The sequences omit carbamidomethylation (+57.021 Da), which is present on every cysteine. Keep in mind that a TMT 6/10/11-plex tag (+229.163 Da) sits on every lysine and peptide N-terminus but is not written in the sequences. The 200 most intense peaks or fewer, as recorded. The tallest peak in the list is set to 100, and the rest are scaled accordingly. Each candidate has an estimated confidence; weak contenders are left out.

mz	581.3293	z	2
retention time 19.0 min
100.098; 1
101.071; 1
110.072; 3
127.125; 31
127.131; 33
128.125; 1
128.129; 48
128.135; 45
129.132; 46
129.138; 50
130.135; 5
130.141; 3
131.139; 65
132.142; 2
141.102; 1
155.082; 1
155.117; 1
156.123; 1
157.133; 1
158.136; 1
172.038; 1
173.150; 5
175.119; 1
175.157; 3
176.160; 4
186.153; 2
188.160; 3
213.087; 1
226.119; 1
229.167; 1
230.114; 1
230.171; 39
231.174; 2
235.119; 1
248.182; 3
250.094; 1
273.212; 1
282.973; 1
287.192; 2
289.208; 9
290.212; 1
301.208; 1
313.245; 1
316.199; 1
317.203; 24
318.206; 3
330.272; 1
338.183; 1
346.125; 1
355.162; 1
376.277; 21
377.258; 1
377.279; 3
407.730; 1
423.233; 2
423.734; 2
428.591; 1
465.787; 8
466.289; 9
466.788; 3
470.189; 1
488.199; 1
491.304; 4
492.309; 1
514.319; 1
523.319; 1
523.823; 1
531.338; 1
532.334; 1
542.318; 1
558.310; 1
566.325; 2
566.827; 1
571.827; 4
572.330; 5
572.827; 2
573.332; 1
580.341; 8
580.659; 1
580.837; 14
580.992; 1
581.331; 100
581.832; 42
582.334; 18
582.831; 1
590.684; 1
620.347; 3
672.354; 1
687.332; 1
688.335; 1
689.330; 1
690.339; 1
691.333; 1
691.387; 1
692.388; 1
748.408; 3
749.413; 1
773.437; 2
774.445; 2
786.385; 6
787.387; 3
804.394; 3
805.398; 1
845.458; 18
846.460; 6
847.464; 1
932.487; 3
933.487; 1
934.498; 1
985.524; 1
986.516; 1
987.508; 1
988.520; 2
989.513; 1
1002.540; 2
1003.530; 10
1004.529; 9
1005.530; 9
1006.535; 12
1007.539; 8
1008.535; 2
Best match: SPGAEDK
ID confidence: very strong, 99%
Modified residues: only the fixed ones
Explained intensity: 79%
Bonds covered: 6 of 6
Measured neutral mass: 1160.644 Da
Stretches of unproven order: none
Annotated peaks: 376.277: y1; 491.304: y2; 620.347: y3; 691.387: y4; 748.408: y5; 845.458: y6; 423.233: y6++; 317.203: b1; 542.318: b4; 786.385: b6; 289.208: a1; 514.319: a4; 572.330: precursor-H2O++; 581.331: precursor++; 226.119: internal PGA; 355.162: internal PGAE; 470.189: internal PGAED; 230.171: cleaved tag; 127.125: tag reporter; 127.131: tag reporter; 128.125: tag reporter; 128.129: tag reporter; 128.135: tag reporter; 129.132: tag reporter; 129.138: tag reporter; 130.135: tag reporter; 130.141: tag reporter; 131.139: tag reporter; 132.142: tag reporter iso1; 231.174: cleaved tag iso1; 290.212: a1 iso1; 318.206: b1 iso1; 377.279: y1 iso1; 423.734: y6++ iso1; 492.309: y2 iso1; 572.827: precursor-H2O++ iso1; 573.332: precursor-H2O++ iso2; 581.832: precursor++ iso1; 582.334: precursor++ iso2; 582.831: precursor++ iso3; 692.388: y4 iso1; 749.413: y5 iso1; 787.387: b6 iso1; 846.460: y6 iso1; 847.464: y6 iso2

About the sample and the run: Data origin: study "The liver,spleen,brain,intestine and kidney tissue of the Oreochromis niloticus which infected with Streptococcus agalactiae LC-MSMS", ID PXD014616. The sample comes from Oreochromis niloticus niloticus. The sample: fraction: 5. The protease used was trypsin. Spectra were acquired by HCD fragmentation; the instrument was Q Exactive.